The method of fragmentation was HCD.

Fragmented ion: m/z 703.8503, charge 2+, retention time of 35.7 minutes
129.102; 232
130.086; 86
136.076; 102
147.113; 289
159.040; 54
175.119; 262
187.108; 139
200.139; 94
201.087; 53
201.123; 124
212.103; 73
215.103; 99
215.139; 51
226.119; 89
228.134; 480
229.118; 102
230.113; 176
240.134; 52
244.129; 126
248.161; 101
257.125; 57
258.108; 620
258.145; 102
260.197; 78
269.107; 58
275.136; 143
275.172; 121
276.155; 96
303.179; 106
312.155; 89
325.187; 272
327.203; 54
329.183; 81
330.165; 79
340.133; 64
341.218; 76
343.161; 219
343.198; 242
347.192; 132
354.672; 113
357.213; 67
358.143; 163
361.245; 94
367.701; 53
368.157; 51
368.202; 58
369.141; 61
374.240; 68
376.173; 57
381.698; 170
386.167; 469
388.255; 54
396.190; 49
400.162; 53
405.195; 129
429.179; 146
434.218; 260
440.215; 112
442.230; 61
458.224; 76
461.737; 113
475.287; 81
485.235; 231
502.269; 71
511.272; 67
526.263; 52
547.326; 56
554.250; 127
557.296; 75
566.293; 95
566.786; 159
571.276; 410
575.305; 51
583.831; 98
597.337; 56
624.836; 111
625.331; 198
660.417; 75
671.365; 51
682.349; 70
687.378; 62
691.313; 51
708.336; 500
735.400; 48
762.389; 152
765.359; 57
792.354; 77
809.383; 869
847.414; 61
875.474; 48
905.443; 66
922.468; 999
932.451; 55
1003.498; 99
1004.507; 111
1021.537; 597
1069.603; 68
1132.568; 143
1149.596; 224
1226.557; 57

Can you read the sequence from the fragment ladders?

Precursor neutral mass is 1405.686 Da (m/z 703.8503, charge state 2+).

y ladder, read from the C-terminal end, beginning with water plus a proton (19.018):
y1 175.119: +156.101 = R
y2 303.179: +128.060 = Q
y3 434.218: +131.039 = M
y4 571.276: +137.058 = H
y5 708.336: +137.060 = H
y6 809.383: +101.047 = T
y7 922.468: +113.085 = L/I
y8 1021.537: +99.069 = V
y9 1149.596: +128.059 = Q
Subtracting the last y ion from MH+: 257.10 = a gap (could be A + W, or C(+57.02) + P, or E + Q, in either order)

Take a proton (1.007) as the start and read the b series from the N-terminus:
b1 159.040: +158.033 = D with the terminal +43.01
b2 258.108: +99.068 = V
b3 386.167: +128.059 = Q
b4 485.235: +99.068 = V

The peptide in the match is (+43.01)-DVQVITHHMQR, at 1405.688 Da by calculation. Note that the steps do not separate L from I.

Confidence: secure
Matched peaks:
175.12 y1+
303.18 y2+
434.22 y3+
571.28 y4+
708.34 y5+
354.67 y5++
809.38 y6+
405.20 y6++
922.47 y7+
461.74 y7++
1021.54 y8+
511.27 y8++
1149.60 y9+
575.31 y9++
624.84 y10++
159.04 b1+
258.11 b2+
386.17 b3+
485.24 b4+
554.25 y4-NH3+
691.31 y5-NH3+
792.35 y6-NH3+
396.19 y6-H2O++
905.44 y7-NH3+
1004.51 y8-NH3+
502.27 y8-H2O++
1132.57 y9-NH3+
566.29 y9-H2O++
566.79 y9-NH3++
368.16 b3-H2O+
369.14 b3-NH3+
230.11 a2+
200.14 internal VQ-CO
215.14 internal IT
228.13 internal VQ
269.11 internal HM
327.20 internal VQV
341.22 internal QVI
376.17 internal THH